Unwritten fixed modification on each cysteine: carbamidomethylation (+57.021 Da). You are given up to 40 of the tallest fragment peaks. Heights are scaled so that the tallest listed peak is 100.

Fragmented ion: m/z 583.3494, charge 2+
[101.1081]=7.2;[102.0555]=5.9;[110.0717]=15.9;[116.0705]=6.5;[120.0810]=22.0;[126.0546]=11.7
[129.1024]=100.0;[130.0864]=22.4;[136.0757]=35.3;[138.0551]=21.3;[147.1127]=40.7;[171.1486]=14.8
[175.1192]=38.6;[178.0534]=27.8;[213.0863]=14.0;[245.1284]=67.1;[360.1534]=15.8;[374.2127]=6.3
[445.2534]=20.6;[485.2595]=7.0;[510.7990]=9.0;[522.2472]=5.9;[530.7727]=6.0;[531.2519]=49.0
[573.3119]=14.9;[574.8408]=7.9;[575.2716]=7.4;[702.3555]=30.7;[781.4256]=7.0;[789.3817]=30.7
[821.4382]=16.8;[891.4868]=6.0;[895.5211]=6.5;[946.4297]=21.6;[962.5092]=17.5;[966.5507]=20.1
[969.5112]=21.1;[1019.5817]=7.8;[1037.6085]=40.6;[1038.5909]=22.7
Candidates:
1) KAATALKDVVK plus a sodium ion in place of a proton (+21.982 Da), site not determined (prob. 0.90)
From protein: Protein disulfide-isomerase A6 (PDIA6, Q15084) | Location: 67-77 | Organism: Homo sapiens | Precursor neutral mass: 1164.684 Da
Explained peaks:
a1	101.11
y1-H2O	129.10
y1-NH3	130.09
y1	147.11
parent-NH3++	574.84
b8	821.44
y8	895.52
y9	966.55
b10	1019.58
y10	1037.61

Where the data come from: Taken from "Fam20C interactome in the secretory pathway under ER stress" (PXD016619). The sample is from Homo sapiens. Recorded for this sample: strain: HepG2; material: cells; genotype: FLAG-tagged Fam20C overexpression; extract: anti-FLAG immunoprecipitation, in-gel digest. Protease: trypsin. Spectra were recorded on Q Exactive using HCD fragmentation.